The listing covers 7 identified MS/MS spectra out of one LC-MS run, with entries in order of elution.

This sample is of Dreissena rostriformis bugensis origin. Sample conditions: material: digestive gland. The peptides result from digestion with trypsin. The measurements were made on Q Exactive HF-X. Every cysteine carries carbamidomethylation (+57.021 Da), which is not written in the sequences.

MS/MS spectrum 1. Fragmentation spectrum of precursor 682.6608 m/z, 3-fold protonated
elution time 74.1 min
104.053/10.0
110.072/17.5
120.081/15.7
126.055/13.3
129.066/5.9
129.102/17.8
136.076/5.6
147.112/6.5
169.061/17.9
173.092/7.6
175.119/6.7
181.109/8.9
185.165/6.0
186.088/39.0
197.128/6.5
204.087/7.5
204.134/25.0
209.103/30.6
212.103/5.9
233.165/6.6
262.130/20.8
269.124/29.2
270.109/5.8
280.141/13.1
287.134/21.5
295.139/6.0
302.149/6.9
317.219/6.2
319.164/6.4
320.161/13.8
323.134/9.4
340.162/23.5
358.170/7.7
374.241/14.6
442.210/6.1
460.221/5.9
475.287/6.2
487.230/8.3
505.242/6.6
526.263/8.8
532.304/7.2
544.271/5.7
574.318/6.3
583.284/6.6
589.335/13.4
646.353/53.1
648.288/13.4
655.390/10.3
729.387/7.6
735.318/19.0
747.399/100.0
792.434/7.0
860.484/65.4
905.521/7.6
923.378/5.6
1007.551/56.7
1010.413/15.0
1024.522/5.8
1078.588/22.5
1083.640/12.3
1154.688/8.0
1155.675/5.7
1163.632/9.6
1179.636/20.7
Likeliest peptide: GVIITHGNLMSGMSGQCQR (0.90)
Error: +0.0 ppm; Share of listed intensity explained: 12%; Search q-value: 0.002; Source protein: long-chain-fatty-acid--CoA ligase (DPMN_141813, A0A9D4GAP9); Observed mass: 2044.961 Da
Fragment assignments:
104.053/10.0 <M immonium>
110.072/17.5 <H immonium>
120.081/15.7 <?>
126.055/13.3 <?>
129.066/5.9 <?>
129.102/17.8 <a2>
136.076/5.6 <?>
147.112/6.5 <?>
169.061/17.9 <?>
173.092/7.6 <?>
175.119/6.7 <y1>
181.109/8.9 <?>
185.165/6.0 <?>
186.088/39.0 <?>
197.128/6.5 <?>
204.087/7.5 <?>
204.134/25.0 <?>
209.103/30.6 <?>
212.103/5.9 <?>
233.165/6.6 <?>
262.130/20.8 <?>
269.124/29.2 <?>
270.109/5.8 <?>
280.141/13.1 <?>
287.134/21.5 <?>
295.139/6.0 <?>
302.149/6.9 <?>
317.219/6.2 <?>
319.164/6.4 <?>
320.161/13.8 <?>
323.134/9.4 <?>
340.162/23.5 <?>
358.170/7.7 <?>
374.241/14.6 <?>
442.210/6.1 <?>
460.221/5.9 <?>
475.287/6.2 <?>
487.230/8.3 <?>
505.242/6.6 <?>
526.263/8.8 <?>
532.304/7.2 <?>
544.271/5.7 <?>
574.318/6.3 <?>
583.284/6.6 <?>
589.335/13.4 <?>
646.353/53.1 <?>
648.288/13.4 <y5>
655.390/10.3 <?>
729.387/7.6 <?>
735.318/19.0 <y6>
747.399/100.0 <?>
792.434/7.0 <b8>
860.484/65.4 <?>
905.521/7.6 <b9>
923.378/5.6 <y8>
1007.551/56.7 <?>
1010.413/15.0 <y9>
1024.522/5.8 <?>
1078.588/22.5 <?>
1083.640/12.3 <?>
1154.688/8.0 <?>
1155.675/5.7 <?>
1163.632/9.6 <?>
1179.636/20.7 <?>
Likely also present: GQTAFITGGGTGLGK, charge 2, m/z 682.86; its peaks: 147.112 -> y1, 186.088 -> b2, 204.134 -> y2, 287.134 -> b3, 317.219 -> y3, 358.170 -> b4, 374.241 -> y4, 475.287 -> y5, 505.242 -> b5, 646.353 -> y8, 747.399 -> y9, 860.484 -> y10, 1007.551 -> y11, 1078.588 -> y12, 1179.636 -> y13

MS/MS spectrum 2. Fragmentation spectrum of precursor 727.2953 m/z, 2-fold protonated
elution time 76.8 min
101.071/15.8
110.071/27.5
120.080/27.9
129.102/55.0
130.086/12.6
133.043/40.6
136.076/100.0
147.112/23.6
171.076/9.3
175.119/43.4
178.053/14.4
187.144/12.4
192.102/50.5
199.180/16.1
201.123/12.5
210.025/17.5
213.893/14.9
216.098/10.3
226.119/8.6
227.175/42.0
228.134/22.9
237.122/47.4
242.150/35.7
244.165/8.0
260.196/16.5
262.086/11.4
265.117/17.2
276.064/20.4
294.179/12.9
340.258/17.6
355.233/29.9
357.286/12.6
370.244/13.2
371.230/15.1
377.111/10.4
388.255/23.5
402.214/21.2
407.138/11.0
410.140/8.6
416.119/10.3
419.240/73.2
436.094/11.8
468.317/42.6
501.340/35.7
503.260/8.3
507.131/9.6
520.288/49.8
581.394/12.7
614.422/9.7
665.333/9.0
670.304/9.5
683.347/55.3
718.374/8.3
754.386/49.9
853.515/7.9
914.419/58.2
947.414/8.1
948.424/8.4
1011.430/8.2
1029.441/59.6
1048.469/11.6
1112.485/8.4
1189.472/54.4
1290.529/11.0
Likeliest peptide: YTCDCAYTPFR (0.99)
Error: -2.9 ppm; Share of listed intensity explained: 52%; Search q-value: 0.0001; Source protein: Uncharacterized protein (DPMN_074196, A0A9D4BDU7); Observed mass: 1452.576 Da
Fragment assignments:
101.071/15.8 <?>
110.071/27.5 <?>
120.080/27.9 <F immonium>
129.102/55.0 <?>
130.086/12.6 <?>
133.043/40.6 <C(cam) immonium>
136.076/100.0 <Y immonium>
147.112/23.6 <?>
171.076/9.3 <?>
175.119/43.4 <y1>
178.053/14.4 <?>
187.144/12.4 <?>
192.102/50.5 <?>
199.180/16.1 <?>
201.123/12.5 <?>
210.025/17.5 <?>
213.893/14.9 <?>
216.098/10.3 <?>
226.119/8.6 <?>
227.175/42.0 <?>
228.134/22.9 <?>
237.122/47.4 <a2>
242.150/35.7 <?>
244.165/8.0 <?>
260.196/16.5 <?>
262.086/11.4 <int(TC)>
265.117/17.2 <b2>
276.064/20.4 <int(CD)>
294.179/12.9 <?>
340.258/17.6 <?>
355.233/29.9 <?>
357.286/12.6 <?>
370.244/13.2 <?>
371.230/15.1 <?>
377.111/10.4 <int(TCD)>
388.255/23.5 <?>
402.214/21.2 <y3-NH3>
407.138/11.0 <b3-H2O>
410.140/8.6 <?>
416.119/10.3 <?>
419.240/73.2 <y3>
436.094/11.8 <int(CDC)>
468.317/42.6 <?>
501.340/35.7 <?>
503.260/8.3 <y4-NH3>
507.131/9.6 <int(CDCA)>
520.288/49.8 <y4>
581.394/12.7 <?>
614.422/9.7 <?>
665.333/9.0 <y5-H2O>
670.304/9.5 <?>
683.347/55.3 <y5>
718.374/8.3 <?>
754.386/49.9 <y6>
853.515/7.9 <?>
914.419/58.2 <y7>
947.414/8.1 <?>
948.424/8.4 <?>
1011.430/8.2 <y8-H2O>
1029.441/59.6 <y8>
1048.469/11.6 <?>
1112.485/8.4 <?>
1189.472/54.4 <y9>
1290.529/11.0 <y10>

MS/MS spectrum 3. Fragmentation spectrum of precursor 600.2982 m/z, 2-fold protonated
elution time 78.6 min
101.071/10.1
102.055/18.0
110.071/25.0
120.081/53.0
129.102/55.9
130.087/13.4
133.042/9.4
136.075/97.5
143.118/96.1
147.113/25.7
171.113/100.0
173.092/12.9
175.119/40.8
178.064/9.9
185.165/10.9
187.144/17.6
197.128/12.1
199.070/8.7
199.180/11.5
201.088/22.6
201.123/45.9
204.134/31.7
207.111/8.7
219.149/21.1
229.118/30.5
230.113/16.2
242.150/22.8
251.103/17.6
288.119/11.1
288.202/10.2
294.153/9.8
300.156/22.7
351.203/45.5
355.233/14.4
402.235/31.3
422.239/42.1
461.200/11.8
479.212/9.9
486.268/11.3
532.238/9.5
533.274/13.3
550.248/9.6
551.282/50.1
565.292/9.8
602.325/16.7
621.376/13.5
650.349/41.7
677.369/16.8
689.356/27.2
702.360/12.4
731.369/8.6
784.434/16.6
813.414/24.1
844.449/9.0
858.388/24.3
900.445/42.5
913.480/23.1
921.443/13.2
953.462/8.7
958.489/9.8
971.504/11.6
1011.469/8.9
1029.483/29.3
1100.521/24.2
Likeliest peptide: VAESYVEAFGK (0.99)
Error: -4.3 ppm; Share of listed intensity explained: 65%; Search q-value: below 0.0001; Source protein: Band 7 domain-containing protein (DPMN_116482, A0A9D4KNN3); Observed mass: 1198.582 Da
Fragment assignments:
101.071/10.1 <?>
102.055/18.0 <E immonium>
110.071/25.0 <?>
120.081/53.0 <F immonium>
129.102/55.9 <y1-H2O>
130.087/13.4 <y1-NH3>
133.042/9.4 <?>
136.075/97.5 <Y immonium>
143.118/96.1 <a2>
147.113/25.7 <y1>
171.113/100.0 <b2>
173.092/12.9 <int(AE-CO)>
175.119/40.8 <?>
178.064/9.9 <?>
185.165/10.9 <?>
187.144/17.6 <?>
197.128/12.1 <?>
199.070/8.7 <?>
199.180/11.5 <?>
201.088/22.6 <int(AE)>
201.123/45.9 <int(VE-CO)>
204.134/31.7 <y2>
207.111/8.7 <?>
219.149/21.1 <?>
229.118/30.5 <int(VE)>
230.113/16.2 <?>
242.150/22.8 <?>
251.103/17.6 <int(SY)>
288.119/11.1 <int(AES)>
288.202/10.2 <?>
294.153/9.8 <?>
300.156/22.7 <b3>
351.203/45.5 <y3>
355.233/14.4 <?>
402.235/31.3 <?>
422.239/42.1 <y4>
461.200/11.8 <?>
479.212/9.9 <int(ESYV)>
486.268/11.3 <?>
532.238/9.5 <b5-H2O>
533.274/13.3 <y5-H2O>
550.248/9.6 <b5>
551.282/50.1 <y5>
565.292/9.8 <?>
602.325/16.7 <?>
621.376/13.5 <?>
650.349/41.7 <y6>
677.369/16.8 <?>
689.356/27.2 <?>
702.360/12.4 <?>
731.369/8.6 <?>
784.434/16.6 <?>
813.414/24.1 <y7>
844.449/9.0 <?>
858.388/24.3 <?>
900.445/42.5 <y8>
913.480/23.1 <?>
921.443/13.2 <?>
953.462/8.7 <?>
958.489/9.8 <?>
971.504/11.6 <?>
1011.469/8.9 <y9-H2O>
1029.483/29.3 <y9>
1100.521/24.2 <y10>

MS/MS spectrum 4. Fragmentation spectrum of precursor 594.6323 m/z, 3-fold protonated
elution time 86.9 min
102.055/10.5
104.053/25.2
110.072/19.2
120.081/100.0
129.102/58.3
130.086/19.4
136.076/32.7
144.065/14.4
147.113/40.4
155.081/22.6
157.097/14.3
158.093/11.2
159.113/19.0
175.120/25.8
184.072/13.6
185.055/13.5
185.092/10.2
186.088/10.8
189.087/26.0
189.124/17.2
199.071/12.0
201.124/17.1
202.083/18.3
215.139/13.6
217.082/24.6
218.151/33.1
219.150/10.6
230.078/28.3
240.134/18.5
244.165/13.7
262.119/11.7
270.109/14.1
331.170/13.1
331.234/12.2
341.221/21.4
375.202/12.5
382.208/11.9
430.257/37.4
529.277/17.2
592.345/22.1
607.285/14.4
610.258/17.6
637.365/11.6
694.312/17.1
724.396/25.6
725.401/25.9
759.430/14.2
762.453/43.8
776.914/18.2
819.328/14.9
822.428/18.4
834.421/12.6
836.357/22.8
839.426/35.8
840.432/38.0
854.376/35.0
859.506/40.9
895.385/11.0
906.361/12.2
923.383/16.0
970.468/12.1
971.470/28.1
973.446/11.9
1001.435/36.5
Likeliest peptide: NDSSRFESPGINFIAK (0.99)
Error: +0.4 ppm; Share of listed intensity explained: 46%; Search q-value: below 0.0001; Source protein: PID domain-containing protein (DPMN_030530, A0A9D4RGG7); Observed mass: 1780.875 Da
Fragment assignments:
102.055/10.5 <E immonium>
104.053/25.2 <?>
110.072/19.2 <?>
120.081/100.0 <F immonium>
129.102/58.3 <y1-H2O>
130.086/19.4 <y1-NH3>
136.076/32.7 <?>
144.065/14.4 <?>
147.113/40.4 <y1>
155.081/22.6 <?>
157.097/14.3 <?>
158.093/11.2 <?>
159.113/19.0 <?>
175.120/25.8 <?>
184.072/13.6 <?>
185.055/13.5 <?>
185.092/10.2 <?>
186.088/10.8 <?>
189.087/26.0 <?>
189.124/17.2 <?>
199.071/12.0 <?>
201.124/17.1 <y2-NH3>
202.083/18.3 <a2>
215.139/13.6 <?>
217.082/24.6 <?>
218.151/33.1 <y2>
219.150/10.6 <?>
230.078/28.3 <b2>
240.134/18.5 <?>
244.165/13.7 <?>
262.119/11.7 <?>
270.109/14.1 <?>
331.170/13.1 <?>
331.234/12.2 <y3>
341.221/21.4 <?>
375.202/12.5 <int(INF)>
382.208/11.9 <int(PGIN)>
430.257/37.4 <y8++>
529.277/17.2 <int(PGINF)>
592.345/22.1 <y5>
607.285/14.4 <?>
610.258/17.6 <?>
637.365/11.6 <?>
694.312/17.1 <?>
724.396/25.6 <y13-H2O++>
725.401/25.9 <?>
759.430/14.2 <?>
762.453/43.8 <y7>
776.914/18.2 <y14++>
819.328/14.9 <b7-NH3>
822.428/18.4 <?>
834.421/12.6 <y15++>
836.357/22.8 <b7>
839.426/35.8 <?>
840.432/38.0 <?>
854.376/35.0 <?>
859.506/40.9 <y8>
895.385/11.0 <?>
906.361/12.2 <b8-NH3>
923.383/16.0 <b8>
970.468/12.1 <?>
971.470/28.1 <?>
973.446/11.9 <?>
1001.435/36.5 <?>

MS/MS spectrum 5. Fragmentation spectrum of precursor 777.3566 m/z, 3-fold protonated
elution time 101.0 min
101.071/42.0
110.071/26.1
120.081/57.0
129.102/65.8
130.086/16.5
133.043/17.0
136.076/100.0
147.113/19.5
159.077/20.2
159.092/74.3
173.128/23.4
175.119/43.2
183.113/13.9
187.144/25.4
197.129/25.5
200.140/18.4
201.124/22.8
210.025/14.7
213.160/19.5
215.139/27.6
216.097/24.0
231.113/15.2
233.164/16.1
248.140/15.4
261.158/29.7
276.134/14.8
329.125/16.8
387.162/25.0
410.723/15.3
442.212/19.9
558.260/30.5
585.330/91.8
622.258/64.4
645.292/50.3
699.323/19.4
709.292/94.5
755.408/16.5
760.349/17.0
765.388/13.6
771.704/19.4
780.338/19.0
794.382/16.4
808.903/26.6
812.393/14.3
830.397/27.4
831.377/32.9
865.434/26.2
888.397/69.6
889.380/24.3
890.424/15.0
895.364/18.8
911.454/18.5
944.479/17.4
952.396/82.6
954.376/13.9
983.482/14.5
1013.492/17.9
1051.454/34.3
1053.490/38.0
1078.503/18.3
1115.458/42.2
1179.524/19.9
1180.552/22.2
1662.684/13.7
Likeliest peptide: LTSSPCALVASQYGWSGNM(ox)ER (0.90)
Error: +0.5 ppm; Share of listed intensity explained: 53%; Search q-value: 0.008; Source protein: Histidine kinase/HSP90-like ATPase domain-containing protein (DPMN_005153, A0A9D4MS56); Observed mass: 2329.048 Da
Fragment assignments:
101.071/42.0 <Q immonium>
110.071/26.1 <?>
120.081/57.0 <?>
129.102/65.8 <?>
130.086/16.5 <?>
133.043/17.0 <C(cam) immonium>
136.076/100.0 <Y immonium>
147.113/19.5 <?>
159.077/20.2 <?>
159.092/74.3 <W immonium>
173.128/23.4 <?>
175.119/43.2 <y1>
183.113/13.9 <?>
187.144/25.4 <a2>
197.129/25.5 <b2-H2O>
200.140/18.4 <?>
201.124/22.8 <?>
210.025/14.7 <?>
213.160/19.5 <?>
215.139/27.6 <b2>
216.097/24.0 <?>
231.113/15.2 <?>
233.164/16.1 <?>
248.140/15.4 <?>
261.158/29.7 <?>
276.134/14.8 <?>
329.125/16.8 <int(PCA)>
387.162/25.0 <?>
410.723/15.3 <?>
442.212/19.9 <int(PCAL)>
558.260/30.5 <y5-CH4SO>
585.330/91.8 <?>
622.258/64.4 <y5>
645.292/50.3 <y6-CH4SO>
699.323/19.4 <b7-H2O>
709.292/94.5 <y6>
755.408/16.5 <?>
760.349/17.0 <?>
765.388/13.6 <?>
771.704/19.4 <?>
780.338/19.0 <?>
794.382/16.4 <?>
808.903/26.6 <?>
812.393/14.3 <b8-H2O>
830.397/27.4 <b8>
831.377/32.9 <y7-CH4SO>
865.434/26.2 <?>
888.397/69.6 <y8-CH4SO>
889.380/24.3 <?>
890.424/15.0 <?>
895.364/18.8 <y7>
911.454/18.5 <b9-H2O>
944.479/17.4 <?>
952.396/82.6 <y8>
954.376/13.9 <?>
983.482/14.5 <?>
1013.492/17.9 <?>
1051.454/34.3 <y9-CH4SO>
1053.490/38.0 <?>
1078.503/18.3 <?>
1115.458/42.2 <y9>
1179.524/19.9 <y10-CH4SO>
1180.552/22.2 <?>
1662.684/13.7 <?>

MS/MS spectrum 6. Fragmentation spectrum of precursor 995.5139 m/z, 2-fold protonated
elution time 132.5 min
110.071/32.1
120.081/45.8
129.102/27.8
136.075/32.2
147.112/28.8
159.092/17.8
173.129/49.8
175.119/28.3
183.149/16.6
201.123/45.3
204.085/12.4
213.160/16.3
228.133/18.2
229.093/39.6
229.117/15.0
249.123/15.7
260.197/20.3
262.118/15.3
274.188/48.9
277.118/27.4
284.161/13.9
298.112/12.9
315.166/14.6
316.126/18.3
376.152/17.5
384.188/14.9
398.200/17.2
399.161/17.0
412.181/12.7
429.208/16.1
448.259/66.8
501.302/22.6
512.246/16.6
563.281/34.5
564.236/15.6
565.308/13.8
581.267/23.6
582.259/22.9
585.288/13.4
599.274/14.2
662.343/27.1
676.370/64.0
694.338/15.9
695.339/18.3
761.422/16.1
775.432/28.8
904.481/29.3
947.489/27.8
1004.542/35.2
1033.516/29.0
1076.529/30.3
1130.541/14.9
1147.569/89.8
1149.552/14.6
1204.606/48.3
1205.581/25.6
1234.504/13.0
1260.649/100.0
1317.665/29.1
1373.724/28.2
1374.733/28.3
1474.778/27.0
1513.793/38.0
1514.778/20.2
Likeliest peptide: SLNNSTIINEEVLDGMLK (0.99)
Error: +2.2 ppm; Share of listed intensity explained: 51%; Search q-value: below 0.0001; Source protein: Signal recognition particle 54 kDa protein (DPMN_087353, A0A9D4QW16); Observed mass: 1989.013 Da
Fragment assignments:
110.071/32.1 <?>
120.081/45.8 <?>
129.102/27.8 <y1-H2O>
136.075/32.2 <?>
147.112/28.8 <y1>
159.092/17.8 <?>
173.129/49.8 <a2>
175.119/28.3 <?>
183.149/16.6 <?>
201.123/45.3 <b2>
204.085/12.4 <?>
213.160/16.3 <int(VL)>
228.133/18.2 <int(LN)>
229.093/39.6 <int(NN)>
229.117/15.0 <int(EV)>
249.123/15.7 <?>
260.197/20.3 <y2>
262.118/15.3 <?>
274.188/48.9 <?>
277.118/27.4 <?>
284.161/13.9 <?>
298.112/12.9 <int(NNS-H2O)>
315.166/14.6 <b3>
316.126/18.3 <int(NNS)>
376.152/17.5 <?>
384.188/14.9 <?>
398.200/17.2 <?>
399.161/17.0 <?>
412.181/12.7 <b4-NH3>
429.208/16.1 <b4>
448.259/66.8 <y4>
501.302/22.6 <?>
512.246/16.6 <?>
563.281/34.5 <y5>
564.236/15.6 <?>
565.308/13.8 <?>
581.267/23.6 <?>
582.259/22.9 <?>
585.288/13.4 <?>
599.274/14.2 <b6-H2O>
662.343/27.1 <?>
676.370/64.0 <y6>
694.338/15.9 <?>
695.339/18.3 <?>
761.422/16.1 <?>
775.432/28.8 <y7>
904.481/29.3 <y8>
947.489/27.8 <?>
1004.542/35.2 <?>
1033.516/29.0 <y9>
1076.529/30.3 <?>
1130.541/14.9 <y10-NH3>
1147.569/89.8 <y10>
1149.552/14.6 <?>
1204.606/48.3 <?>
1205.581/25.6 <?>
1234.504/13.0 <?>
1260.649/100.0 <y11>
1317.665/29.1 <?>
1373.724/28.2 <y12>
1374.733/28.3 <y12 M+1>
1474.778/27.0 <y13>
1513.793/38.0 <?>
1514.778/20.2 <?>

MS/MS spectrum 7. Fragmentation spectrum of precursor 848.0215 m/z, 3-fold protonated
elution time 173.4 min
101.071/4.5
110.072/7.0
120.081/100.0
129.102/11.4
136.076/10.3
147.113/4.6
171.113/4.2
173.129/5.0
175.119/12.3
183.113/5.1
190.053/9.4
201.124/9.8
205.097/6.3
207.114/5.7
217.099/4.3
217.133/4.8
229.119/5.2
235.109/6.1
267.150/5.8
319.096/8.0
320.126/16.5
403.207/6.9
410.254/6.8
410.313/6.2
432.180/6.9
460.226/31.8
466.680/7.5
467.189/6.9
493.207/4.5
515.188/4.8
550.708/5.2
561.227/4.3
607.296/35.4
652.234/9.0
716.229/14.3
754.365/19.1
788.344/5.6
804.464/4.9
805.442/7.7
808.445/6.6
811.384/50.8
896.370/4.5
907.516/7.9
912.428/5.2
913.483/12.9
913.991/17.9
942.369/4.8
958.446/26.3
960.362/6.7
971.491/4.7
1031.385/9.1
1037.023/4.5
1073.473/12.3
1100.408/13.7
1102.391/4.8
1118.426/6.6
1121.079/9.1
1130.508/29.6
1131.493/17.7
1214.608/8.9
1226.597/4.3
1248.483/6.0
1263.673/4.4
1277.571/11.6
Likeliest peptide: SDM(ox)GGHDPFASFFGDFGFGFGGGGR (0.98)
Error: -0.7 ppm; Share of listed intensity explained: 58%; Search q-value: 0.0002; Source protein: J domain-containing protein (DPMN_184562, A0A9D4DJU5); Observed mass: 2541.043 Da
Fragment assignments:
101.071/4.5 <?>
110.072/7.0 <H immonium>
120.081/100.0 <F immonium>
129.102/11.4 <?>
136.076/10.3 <?>
147.113/4.6 <?>
171.113/4.2 <?>
173.129/5.0 <?>
175.119/12.3 <y1>
183.113/5.1 <?>
190.053/9.4 <?>
201.124/9.8 <?>
205.097/6.3 <int(FG)>
207.114/5.7 <int(SF-CO)>
217.099/4.3 <int(SF-H2O)>
217.133/4.8 <?>
229.119/5.2 <?>
235.109/6.1 <int(SF)>
267.150/5.8 <?>
319.096/8.0 <?>
320.126/16.5 <int(FGD)>
403.207/6.9 <y5>
410.254/6.8 <?>
410.313/6.2 <?>
432.180/6.9 <?>
460.226/31.8 <?>
466.680/7.5 <?>
467.189/6.9 <int(FFGD)>
493.207/4.5 <?>
515.188/4.8 <?>
550.708/5.2 <b11-H2O++>
561.227/4.3 <?>
607.296/35.4 <y7>
652.234/9.0 <b7-CH4SO>
716.229/14.3 <b7>
754.365/19.1 <y8>
788.344/5.6 <?>
804.464/4.9 <?>
805.442/7.7 <?>
808.445/6.6 <?>
811.384/50.8 <y9>
896.370/4.5 <?>
907.516/7.9 <?>
912.428/5.2 <?>
913.483/12.9 <?>
913.991/17.9 <?>
942.369/4.8 <?>
958.446/26.3 <y10>
960.362/6.7 <b9>
971.491/4.7 <?>
1031.385/9.1 <b10>
1037.023/4.5 <?>
1073.473/12.3 <y11>
1100.408/13.7 <b11-H2O>
1102.391/4.8 <?>
1118.426/6.6 <b11>
1121.079/9.1 <?>
1130.508/29.6 <y12>
1131.493/17.7 <?>
1214.608/8.9 <?>
1226.597/4.3 <?>
1248.483/6.0 <?>
1263.673/4.4 <?>
1277.571/11.6 <y13>